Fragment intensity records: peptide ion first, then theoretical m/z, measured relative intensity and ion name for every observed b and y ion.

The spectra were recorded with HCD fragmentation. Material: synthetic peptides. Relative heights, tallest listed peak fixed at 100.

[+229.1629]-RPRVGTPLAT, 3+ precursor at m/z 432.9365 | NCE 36
120.066; 100 y1
191.103; 22 y2
320.216; 5 b3++
386.271; 9 b1
398.261; 7 b5++
448.785; 31 b6++
483.324; 11 b2
497.311; 51 b7++
553.853; 83 b8++
589.372; 9 b9++
993.616; 10 b7

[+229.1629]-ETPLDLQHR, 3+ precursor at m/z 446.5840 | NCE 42
156.593; 2 y2++
175.119; 27 y1
312.178; 13 y2
359.213; 40 b1
440.236; 13 y3
460.260; 100 b2
553.320; 16 y4
668.347; 16 y5
670.397; 3 b4
781.432; 3 y6
785.424; 10 b5

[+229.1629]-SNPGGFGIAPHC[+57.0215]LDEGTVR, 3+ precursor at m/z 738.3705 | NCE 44
175.119; 41 y1
274.187; 7 y2
317.202; 30 b1
375.235; 1 y3
395.208; 2 y7++
431.245; 87 b2
432.257; 40 y4
528.298; 6 b3
543.753; 6 y9++
561.299; 57 y5
585.319; 23 b4
642.341; 95 b5
676.326; 13 y6
789.410; 51 y7
846.431; 100 b7
949.441; 41 y8
959.515; 16 b8
1030.552; 10 b9
1086.500; 10 y9
1183.552; 16 y10
1254.590; 3 y11

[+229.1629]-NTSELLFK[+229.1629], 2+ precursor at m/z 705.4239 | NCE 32
344.213; 69 b1
376.276; 100 y1
445.261; 43 b2
523.344; 95 y2
532.293; 27 b3
636.428; 62 y3
661.335; 85 b4
749.512; 55 y4
774.419; 88 b5
878.555; 26 y5
887.504; 96 b6
965.587; 44 y6
1034.572; 55 b7
1066.635; 50 y7

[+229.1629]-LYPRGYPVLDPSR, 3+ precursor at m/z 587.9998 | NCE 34
175.119; 6 y1
343.254; 1 b1
359.204; 40 y3
380.239; 2 b4++
392.222; 1 y7++
474.231; 1 y4
490.282; 1 b6++
506.318; 2 b2
588.342; 100 b8++
644.884; 2 b9++
702.398; 52 b10++
783.436; 2 y7

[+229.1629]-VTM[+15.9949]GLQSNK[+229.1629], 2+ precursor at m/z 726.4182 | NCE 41
329.239; 100 b1
376.276; 49 y1
430.286; 53 b2
490.319; 41 y2
577.351; 69 y3
634.343; 7 b4
705.409; 44 y4
747.427; 5 b5
818.493; 14 y5
875.515; 44 y6
1076.561; 2 b8
1123.598; 4 y8